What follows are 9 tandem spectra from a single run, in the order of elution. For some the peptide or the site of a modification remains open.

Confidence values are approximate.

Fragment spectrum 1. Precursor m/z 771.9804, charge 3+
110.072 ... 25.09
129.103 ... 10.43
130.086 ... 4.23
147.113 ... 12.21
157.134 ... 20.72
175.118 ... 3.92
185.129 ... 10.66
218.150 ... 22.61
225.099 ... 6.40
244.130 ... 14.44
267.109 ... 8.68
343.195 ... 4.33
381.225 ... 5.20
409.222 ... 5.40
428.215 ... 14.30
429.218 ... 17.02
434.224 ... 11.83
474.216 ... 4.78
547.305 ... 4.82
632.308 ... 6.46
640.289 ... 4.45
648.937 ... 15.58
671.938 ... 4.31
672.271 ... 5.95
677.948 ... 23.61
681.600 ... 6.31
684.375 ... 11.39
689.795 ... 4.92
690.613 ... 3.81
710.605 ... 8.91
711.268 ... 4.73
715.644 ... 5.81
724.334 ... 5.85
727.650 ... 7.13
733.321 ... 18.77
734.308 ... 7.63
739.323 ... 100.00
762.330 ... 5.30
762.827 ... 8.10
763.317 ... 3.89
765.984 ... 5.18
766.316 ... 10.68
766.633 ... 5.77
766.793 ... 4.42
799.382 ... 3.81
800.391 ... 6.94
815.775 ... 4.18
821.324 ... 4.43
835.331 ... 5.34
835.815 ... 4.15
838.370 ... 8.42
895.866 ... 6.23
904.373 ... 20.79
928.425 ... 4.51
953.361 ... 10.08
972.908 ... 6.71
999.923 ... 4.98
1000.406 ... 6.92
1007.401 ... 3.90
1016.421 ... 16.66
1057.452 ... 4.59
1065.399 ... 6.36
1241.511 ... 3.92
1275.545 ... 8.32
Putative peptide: ALSHGEENHS(+79.97)DEEDHLSEAK, probability 95%
Mods: phosphorylation on S10; Precursor mass error: +0.5 ppm; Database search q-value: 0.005; Source protein: Zinc finger CCCH-type containing 18 (ZC3H18, A0A8V0XY26); Location: 54-73; Stretches of unproven order: A1-L2, G5-E7, H9-E12, S17-E18
Interpreted peaks: y1 (147.113) | y2 (218.150) | y4 (434.224) | y5 (547.305) | y6 (684.375) | y7 (799.382) | y8 (928.425) | y16^2+ (953.361) | y17^3+ (681.600) | y18^2+ (1065.399) | y18^3+ (710.605) | b2 (185.129) | b4 (409.222) | b7 (724.334) | b8 (838.370) | b14^2+ (815.775) | y1-18 (129.103) | y1-17 (130.086) | y11-98 (1241.511) | y12-98^2+ (689.795) | y16-98^2+ (904.373) | y17-98^2+ (972.908) | y18-98^2+ (1016.421) | b14-98^2+ (766.793) | b15-98^2+ (835.331) | b18-98^2+ (999.923) | a2 (157.134) | a4 (381.225) | parent-98^3+ (739.323) | parent-18^3+ (765.984) | parent-17^3+ (766.316) | int(SH) (225.099) | imm(H) (110.072)

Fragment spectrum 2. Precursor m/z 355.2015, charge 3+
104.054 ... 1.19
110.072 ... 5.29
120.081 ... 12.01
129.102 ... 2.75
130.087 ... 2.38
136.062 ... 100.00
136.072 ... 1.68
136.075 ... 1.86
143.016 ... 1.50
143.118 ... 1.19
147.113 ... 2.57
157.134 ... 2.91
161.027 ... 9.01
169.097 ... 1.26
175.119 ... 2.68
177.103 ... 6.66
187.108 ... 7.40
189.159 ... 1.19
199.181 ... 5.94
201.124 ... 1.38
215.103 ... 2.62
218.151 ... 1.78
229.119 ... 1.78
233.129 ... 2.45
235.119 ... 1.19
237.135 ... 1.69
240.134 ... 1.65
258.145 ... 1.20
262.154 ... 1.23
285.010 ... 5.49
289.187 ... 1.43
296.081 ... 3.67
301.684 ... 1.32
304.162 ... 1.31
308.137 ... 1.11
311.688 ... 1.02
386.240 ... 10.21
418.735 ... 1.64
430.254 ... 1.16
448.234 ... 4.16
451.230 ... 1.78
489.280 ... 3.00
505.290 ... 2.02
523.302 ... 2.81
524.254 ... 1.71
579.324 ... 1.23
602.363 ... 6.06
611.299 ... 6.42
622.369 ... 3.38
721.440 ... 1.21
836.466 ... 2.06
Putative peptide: GFSGILK(+57.02)ER, probability 40% or something unlisted, probability 60%
Interpreted peaks: y1 (175.119) | y2 (304.162) | y3 (489.280) | y4 (602.363) | y4^2+ (301.684) | y7^2+ (430.254) | a2 (177.103) | imm(F) (120.081)

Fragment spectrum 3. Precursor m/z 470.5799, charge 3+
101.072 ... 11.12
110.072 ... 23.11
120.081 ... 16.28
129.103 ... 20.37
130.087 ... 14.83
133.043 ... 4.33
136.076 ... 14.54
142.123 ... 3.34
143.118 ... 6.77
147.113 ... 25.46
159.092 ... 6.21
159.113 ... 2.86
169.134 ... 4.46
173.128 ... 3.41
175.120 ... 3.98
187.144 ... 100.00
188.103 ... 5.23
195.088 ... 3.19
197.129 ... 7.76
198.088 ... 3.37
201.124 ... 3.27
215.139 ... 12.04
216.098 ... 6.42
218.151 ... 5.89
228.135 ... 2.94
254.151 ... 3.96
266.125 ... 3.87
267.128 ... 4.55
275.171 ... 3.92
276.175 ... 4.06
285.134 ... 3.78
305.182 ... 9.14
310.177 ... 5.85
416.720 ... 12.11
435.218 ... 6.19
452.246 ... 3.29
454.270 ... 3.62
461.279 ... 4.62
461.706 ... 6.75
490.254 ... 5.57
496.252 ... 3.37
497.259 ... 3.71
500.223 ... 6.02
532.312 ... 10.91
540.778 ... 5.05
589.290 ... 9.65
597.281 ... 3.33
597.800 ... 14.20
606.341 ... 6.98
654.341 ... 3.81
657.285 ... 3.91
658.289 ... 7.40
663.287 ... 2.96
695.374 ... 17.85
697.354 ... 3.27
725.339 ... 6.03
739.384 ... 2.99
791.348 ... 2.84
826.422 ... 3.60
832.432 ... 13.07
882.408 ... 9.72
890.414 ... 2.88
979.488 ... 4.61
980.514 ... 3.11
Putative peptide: TLNTFHYAGVSAK selected as M+1, probability 99%
Mods: none; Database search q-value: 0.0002; Stretches of unproven order: A8-V10
Interpreted peaks: y1 (147.113) | y2 (218.151) | y3 (305.182) | y6 (532.312) | y7 (695.374) | y8 (832.432) | y8^2+ (416.720) | y9^2+ (490.254) | y10^2+ (540.778) | y11^2+ (597.800) | y12^2+ (654.341) | b2 (215.139) | y1-18 (129.103) | y1-17 (130.087) | y2-17 (201.124) | y11-17^2+ (589.290) | b2-18 (197.129) | a2 (187.144) | int(NT-28) (188.103) | int(NT-18) (198.088) | int(NT) (216.098) | int(LN) (228.135) | int(FH) (285.134) | int(NTFH) (500.223) | imm(H) (110.072) | imm(F) (120.081) | imm(Y) (136.076)

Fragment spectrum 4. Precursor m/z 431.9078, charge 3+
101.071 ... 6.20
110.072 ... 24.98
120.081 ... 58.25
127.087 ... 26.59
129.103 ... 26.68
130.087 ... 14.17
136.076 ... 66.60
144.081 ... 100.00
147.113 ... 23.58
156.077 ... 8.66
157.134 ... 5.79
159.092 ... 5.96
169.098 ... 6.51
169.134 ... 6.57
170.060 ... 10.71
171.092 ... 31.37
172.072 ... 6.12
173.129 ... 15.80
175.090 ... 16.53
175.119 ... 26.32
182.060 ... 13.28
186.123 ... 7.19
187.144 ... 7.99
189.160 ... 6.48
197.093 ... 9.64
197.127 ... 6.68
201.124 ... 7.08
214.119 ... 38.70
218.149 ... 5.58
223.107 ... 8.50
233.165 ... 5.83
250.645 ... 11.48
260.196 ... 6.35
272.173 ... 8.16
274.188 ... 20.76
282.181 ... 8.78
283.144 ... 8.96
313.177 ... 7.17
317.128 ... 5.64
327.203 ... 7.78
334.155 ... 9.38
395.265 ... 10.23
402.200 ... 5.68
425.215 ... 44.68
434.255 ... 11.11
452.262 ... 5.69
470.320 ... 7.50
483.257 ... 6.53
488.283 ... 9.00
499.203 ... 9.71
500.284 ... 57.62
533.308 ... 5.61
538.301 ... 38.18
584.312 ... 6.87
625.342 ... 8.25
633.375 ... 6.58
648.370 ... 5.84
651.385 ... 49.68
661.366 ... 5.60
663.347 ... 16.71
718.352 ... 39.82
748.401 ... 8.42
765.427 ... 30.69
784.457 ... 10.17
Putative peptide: AMIGHTNVVVPR, probability 25% or VPLDQLQEPVR, probability 10% or something unlisted, probability 65%
Interpreted peaks for the first candidate: y1 (175.119) | y2 (272.173) | y3^2+ (186.123) | y7 (784.457) | y8-18^2+ (452.262) | a2 (175.090) | imm(H) (110.072)

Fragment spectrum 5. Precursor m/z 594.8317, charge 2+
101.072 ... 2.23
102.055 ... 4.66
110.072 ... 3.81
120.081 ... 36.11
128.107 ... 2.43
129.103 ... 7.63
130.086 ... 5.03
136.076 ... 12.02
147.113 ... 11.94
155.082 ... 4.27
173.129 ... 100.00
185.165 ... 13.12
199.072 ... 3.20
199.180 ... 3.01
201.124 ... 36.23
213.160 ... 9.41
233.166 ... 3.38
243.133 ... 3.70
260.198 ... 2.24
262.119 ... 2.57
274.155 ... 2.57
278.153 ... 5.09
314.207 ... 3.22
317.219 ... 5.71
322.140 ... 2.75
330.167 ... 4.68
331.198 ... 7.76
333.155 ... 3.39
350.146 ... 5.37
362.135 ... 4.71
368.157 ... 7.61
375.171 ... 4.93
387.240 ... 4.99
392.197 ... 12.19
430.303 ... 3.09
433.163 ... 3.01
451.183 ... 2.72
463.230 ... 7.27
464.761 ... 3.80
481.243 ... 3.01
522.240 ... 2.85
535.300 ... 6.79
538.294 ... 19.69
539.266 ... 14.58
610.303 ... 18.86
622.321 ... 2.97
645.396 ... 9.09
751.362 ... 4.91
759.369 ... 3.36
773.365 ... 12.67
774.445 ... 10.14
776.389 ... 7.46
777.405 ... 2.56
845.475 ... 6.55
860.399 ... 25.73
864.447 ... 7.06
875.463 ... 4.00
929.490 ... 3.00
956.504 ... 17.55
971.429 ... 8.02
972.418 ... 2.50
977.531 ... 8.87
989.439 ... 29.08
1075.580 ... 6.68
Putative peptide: LFT(-18.01)AESQIGLK, probability 90%
Mods: dehydration on T3; Precursor mass error: -5.2 ppm; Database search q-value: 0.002; Source protein: Coatomer subunit delta (ARCN1, Q5ZL57); Location: 336-346; Stretches of unproven order: S6-Q7
Interpreted peaks: y1 (147.113) | y2 (260.198) | y3 (317.219) | y4 (430.303) | y6 (645.396) | y7 (774.445) | y8 (845.475) | y9^2+ (464.761) | y10 (1075.580) | y10^2+ (538.294) | b7 (759.369) | y1-18 (129.103) | y1-17 (130.086) | a2 (233.166) | imm(Q) (101.072) | imm(E) (102.055) | imm(F) (120.081)

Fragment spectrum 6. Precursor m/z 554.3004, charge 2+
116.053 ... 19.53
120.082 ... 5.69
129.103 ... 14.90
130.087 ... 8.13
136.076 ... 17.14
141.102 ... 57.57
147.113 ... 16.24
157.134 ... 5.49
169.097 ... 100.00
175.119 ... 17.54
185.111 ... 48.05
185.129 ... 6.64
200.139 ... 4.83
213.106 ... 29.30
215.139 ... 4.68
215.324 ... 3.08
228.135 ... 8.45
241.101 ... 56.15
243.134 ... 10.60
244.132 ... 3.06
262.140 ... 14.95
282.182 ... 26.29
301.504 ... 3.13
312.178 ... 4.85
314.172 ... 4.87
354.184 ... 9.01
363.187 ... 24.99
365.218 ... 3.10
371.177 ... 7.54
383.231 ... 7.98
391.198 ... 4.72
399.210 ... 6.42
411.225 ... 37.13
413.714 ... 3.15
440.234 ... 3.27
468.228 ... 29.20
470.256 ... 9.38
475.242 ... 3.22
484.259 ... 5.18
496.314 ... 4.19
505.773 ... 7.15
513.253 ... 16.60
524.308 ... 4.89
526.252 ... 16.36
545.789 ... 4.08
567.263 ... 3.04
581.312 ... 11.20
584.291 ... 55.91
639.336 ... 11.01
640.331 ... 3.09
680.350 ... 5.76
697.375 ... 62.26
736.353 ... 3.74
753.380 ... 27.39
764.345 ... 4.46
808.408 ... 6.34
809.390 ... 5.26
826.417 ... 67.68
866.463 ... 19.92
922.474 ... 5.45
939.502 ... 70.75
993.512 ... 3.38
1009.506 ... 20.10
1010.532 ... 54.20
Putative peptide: PALEIANSHR, probability 99%
Mods: none; Precursor mass error: +2.7 ppm; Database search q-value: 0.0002; Source protein: 60 kDa heat shock protein, mitochondrial (HSPD1, Q5ZL72); Location: 259-268; Stretches of unproven order: none
Interpreted peaks: y1 (175.119) | y2 (312.178) | y3 (399.210) | y4 (513.253) | y5 (584.291) | y6 (697.375) | y7 (826.417) | y7^2+ (413.714) | y8 (939.502) | y8^2+ (470.256) | y9 (1010.532) | y9^2+ (505.773) | b2 (169.097) | b3 (282.182) | b4 (411.225) | b5 (524.308) | y5-17 (567.263) | y6-17 (680.350) | y7-18 (808.408) | y7-17 (809.390) | y8-17 (922.474) | y9-17 (993.512) | a2 (141.102) | a4 (383.231) | a5 (496.314) | parent-17^2+ (545.789) | int(AL-28) (157.134) | int(AL) (185.129) | int(LE-28) (215.139) | int(LE) (243.134) | int(ALE) (314.172)

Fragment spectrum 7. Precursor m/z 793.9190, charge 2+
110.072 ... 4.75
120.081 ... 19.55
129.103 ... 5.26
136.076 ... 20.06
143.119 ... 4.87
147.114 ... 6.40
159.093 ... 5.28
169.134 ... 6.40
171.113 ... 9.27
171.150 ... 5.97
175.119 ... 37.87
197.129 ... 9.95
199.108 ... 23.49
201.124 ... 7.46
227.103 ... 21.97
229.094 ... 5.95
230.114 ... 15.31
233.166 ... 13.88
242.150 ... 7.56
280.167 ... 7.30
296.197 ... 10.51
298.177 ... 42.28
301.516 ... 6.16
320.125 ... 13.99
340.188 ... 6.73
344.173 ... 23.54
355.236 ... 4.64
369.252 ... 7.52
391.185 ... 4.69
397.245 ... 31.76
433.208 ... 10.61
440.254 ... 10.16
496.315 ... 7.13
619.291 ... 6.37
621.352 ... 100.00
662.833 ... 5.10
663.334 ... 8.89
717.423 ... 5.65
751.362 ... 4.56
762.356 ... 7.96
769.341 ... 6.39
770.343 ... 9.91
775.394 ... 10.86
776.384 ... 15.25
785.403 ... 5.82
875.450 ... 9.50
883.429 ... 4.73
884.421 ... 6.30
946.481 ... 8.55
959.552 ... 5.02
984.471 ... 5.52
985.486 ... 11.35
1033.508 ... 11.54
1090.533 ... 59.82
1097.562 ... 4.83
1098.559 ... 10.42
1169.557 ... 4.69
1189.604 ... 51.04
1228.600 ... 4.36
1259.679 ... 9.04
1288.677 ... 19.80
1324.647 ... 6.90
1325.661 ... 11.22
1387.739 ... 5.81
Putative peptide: TPVVVGSALC(+57.02)ALQDR selected as M+1, probability 90%
Mods: carbamidomethylation on C10; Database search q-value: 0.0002; Source protein: Elongation factor Tu, mitochondrial (TUFM, P84172); Location: 203-217; Stretches of unproven order: T1-P2, C10-D14
Interpreted peaks: y1 (175.119) | y6 (762.356) | y7 (875.450) | y8 (946.481) | y9 (1033.508) | y10 (1090.533) | y11 (1189.604) | y12 (1288.677) | y13 (1387.739) | b2 (199.108) | b3 (298.177) | b4 (397.245) | b5 (496.315) | b3-18 (280.167) | a2 (171.113) | a4 (369.252) | int(PVV) (296.197) | int(VVVG) (355.236)

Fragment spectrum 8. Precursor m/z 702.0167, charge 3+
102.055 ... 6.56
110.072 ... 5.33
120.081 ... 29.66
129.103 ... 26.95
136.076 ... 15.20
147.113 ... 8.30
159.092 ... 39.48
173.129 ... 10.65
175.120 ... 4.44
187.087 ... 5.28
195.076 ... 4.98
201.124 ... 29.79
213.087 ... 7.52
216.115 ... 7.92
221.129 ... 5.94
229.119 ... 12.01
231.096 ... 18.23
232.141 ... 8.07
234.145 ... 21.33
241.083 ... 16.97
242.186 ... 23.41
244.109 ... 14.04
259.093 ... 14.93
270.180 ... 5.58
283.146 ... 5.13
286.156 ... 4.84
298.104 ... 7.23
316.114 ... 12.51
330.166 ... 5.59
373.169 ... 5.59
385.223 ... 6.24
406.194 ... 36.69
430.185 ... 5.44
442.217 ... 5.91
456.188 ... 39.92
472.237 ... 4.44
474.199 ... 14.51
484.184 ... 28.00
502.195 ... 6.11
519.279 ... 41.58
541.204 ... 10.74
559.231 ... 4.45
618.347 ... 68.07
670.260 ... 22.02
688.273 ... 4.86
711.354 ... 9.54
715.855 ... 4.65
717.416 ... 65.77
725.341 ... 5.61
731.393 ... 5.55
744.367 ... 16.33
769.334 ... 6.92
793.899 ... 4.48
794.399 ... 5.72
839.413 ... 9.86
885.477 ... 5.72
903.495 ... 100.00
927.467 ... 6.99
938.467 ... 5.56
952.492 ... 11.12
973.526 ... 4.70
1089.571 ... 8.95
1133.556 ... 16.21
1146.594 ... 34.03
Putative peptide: DLTSTVGYDSIIQHLNDGR, probability 90%
Mods: none; Precursor mass error: +2.4 ppm; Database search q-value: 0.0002; Source protein: Proline-serine-threonine phosphatase-interacting protein 2 (PSTPIP2, A0A8V0YL39); Location: 39-57; Stretches of unproven order: D1-L2, S4-T5, Y8-I11, H14-D17
Interpreted peaks: y1 (175.120) | y2 (232.141) | y6 (711.354) | y7 (839.413) | y8 (952.492) | y12^2+ (715.855) | y13^2+ (744.367) | y14^2+ (793.899) | y17^2+ (938.467) | b2 (229.119) | b3 (330.166) | a2 (201.124) | imm(H) (110.072) | imm(Y) (136.076) | y14^2+ iso1 (794.399)

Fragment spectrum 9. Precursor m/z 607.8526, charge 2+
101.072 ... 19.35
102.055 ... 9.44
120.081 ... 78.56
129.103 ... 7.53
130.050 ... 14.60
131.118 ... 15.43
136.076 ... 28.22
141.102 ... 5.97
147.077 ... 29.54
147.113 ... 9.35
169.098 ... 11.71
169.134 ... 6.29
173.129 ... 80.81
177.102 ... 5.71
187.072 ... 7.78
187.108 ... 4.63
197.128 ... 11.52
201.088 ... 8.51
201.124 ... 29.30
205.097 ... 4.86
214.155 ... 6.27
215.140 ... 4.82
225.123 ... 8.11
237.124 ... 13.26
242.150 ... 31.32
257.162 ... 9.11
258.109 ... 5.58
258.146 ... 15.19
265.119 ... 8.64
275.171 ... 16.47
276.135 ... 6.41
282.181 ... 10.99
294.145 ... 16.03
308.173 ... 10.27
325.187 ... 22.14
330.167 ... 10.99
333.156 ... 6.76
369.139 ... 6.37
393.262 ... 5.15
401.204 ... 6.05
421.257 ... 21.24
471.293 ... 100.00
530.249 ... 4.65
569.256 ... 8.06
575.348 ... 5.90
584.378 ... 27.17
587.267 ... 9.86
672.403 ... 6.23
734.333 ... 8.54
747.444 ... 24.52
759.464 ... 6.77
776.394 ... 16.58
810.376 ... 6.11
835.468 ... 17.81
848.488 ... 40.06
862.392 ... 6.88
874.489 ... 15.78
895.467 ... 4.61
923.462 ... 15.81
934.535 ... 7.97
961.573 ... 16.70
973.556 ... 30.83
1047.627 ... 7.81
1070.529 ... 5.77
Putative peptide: LQVDALIDTVK, probability 85% or something unlisted, probability 15%
Mods: none; Precursor mass error: -1.0 ppm; Stretches of unproven order: L1-Q2, A5-V10
Interpreted peaks: y1 (147.113) | y7 (759.464) | y8 (874.489) | y9 (973.556) | b2 (242.150) | y1-18 (129.103) | b2-17 (225.123) | a2 (214.155) | imm(Q) (101.072)

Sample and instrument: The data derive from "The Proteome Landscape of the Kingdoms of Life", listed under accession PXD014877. Conditions of this sample: organism: Gallus gallus; fraction: high-pH fraction 7. The proteins were cleaved with trypsin. MS2 spectra: HCD, acquired on Q Exactive.